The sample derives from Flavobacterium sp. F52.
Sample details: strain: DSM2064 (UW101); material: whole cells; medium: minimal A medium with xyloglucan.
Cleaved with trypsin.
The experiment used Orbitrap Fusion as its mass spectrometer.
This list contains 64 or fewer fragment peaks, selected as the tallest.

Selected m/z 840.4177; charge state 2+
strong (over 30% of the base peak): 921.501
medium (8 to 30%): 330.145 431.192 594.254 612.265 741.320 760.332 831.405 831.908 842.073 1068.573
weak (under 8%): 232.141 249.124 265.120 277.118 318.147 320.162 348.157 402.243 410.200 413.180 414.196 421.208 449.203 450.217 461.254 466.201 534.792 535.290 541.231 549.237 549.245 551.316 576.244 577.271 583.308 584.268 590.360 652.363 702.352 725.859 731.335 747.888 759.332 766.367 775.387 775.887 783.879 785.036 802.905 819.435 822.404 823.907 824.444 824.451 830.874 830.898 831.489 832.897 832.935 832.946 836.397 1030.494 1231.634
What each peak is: y4 (551.316) | y5 +T (652.363) | y7 +TA (824.451) | y8 +P (921.501) | y8 2+ (461.254) | y9 +F (1068.573) | y9 2+ (534.792) | y10 +Y (1231.634) | y12 2+ +AT (702.352) | y13 2+ +F (775.887) | b2 +EF (277.118) | b3 +A (348.157) | b4 +T (449.203) | b5 +Y (612.265) | b6 +F (759.332) | y3-NH3 (421.208) | b3-H2O (330.145) | b4-H2O (431.192) | b5-H2O (594.254) | b6-H2O (741.320) | a2 (249.124) | a3 (320.162) | a5 (584.268) | a6 (731.335) | p-H2O 2+ (831.405) | p-NH3 2+ (831.908) | internal TY (265.120) | y9 2+ isotope (535.290)
Top candidate: EFATYFPTATLQYK, probability 98%
PTMs: none | Elemental formula: C81H114N16O23 | Matched intensity: 63% | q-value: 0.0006 | From protein: Small ribosomal subunit protein uS9 (rpsI, A0A444VUA6) | Protein positions: 32-45 | Observed mass: 1678.821 Da | Residues the ladder does not order: T8-A9, L11-K14